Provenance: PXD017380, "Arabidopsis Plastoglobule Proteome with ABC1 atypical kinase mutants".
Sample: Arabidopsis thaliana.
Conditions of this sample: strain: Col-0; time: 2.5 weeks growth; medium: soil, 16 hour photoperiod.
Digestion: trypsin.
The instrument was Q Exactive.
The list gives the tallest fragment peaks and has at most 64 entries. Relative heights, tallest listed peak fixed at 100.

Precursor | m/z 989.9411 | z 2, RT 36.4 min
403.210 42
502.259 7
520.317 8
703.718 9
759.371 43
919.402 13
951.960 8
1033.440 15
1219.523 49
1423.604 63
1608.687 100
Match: AAEVGQGFWNC[Carbamidomethyl]PC[Carbamidomethyl]VPMR
P(correct): 0.90
Precursor mass error: +1.4 ppm; Backbone bonds with an ion: 7 of 16
Assigned peaks: 403.21 y3, 759.37 y6, 919.40 y7, 1033.44 y8, 1219.52 y9, 1423.60 y11, 1608.69 y13